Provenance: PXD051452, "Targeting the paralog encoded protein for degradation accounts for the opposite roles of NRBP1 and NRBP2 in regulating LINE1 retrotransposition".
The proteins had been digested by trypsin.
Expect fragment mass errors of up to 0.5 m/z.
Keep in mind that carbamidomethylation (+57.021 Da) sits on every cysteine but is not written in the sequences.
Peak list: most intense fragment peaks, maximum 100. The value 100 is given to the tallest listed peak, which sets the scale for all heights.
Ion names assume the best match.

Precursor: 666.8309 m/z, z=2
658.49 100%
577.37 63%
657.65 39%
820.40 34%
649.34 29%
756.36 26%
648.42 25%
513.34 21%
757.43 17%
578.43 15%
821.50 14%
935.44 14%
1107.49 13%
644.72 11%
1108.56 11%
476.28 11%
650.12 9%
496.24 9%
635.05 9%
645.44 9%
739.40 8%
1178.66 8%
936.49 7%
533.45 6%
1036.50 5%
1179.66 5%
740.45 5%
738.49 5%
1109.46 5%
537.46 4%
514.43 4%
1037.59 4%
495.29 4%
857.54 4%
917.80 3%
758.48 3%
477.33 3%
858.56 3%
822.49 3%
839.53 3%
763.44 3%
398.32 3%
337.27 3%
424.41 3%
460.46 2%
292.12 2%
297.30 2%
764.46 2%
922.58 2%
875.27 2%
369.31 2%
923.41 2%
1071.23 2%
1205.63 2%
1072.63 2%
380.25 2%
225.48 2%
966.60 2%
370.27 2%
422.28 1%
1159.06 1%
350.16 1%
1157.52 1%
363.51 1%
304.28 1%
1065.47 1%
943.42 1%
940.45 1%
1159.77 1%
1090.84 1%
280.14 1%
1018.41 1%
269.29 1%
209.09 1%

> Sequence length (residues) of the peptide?
13 residues long.

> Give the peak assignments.
297.30 (b3); 398.32 (b4); 476.28 (y4); 477.33 (y4 isotope); 495.29 (b5-H2O); 496.24 (b5-NH3); 513.34 (b5); 514.43 (b5 isotope); 577.37 (y5); 578.43 (y5 isotope); 657.65 (precursor-H2O^2+); 738.49 (b8-H2O); 739.40 (b8-NH3); 740.45 (b8-NH3 isotope); 756.36 (b8); 757.43 (b8 isotope); 763.44 (y7); 820.40 (y8); 821.50 (y8 isotope); 839.53 (b9-H2O); 857.54 (b9); 935.44 (y9); 1036.50 (y10); 1037.59 (y10 isotope); 1107.49 (y11); 1108.56 (y11 isotope); 1178.66 (y12); 1179.66 (y12 isotope)

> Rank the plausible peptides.
(+26)-KAATDGADTPFGR
Confidence: fairly high, 90%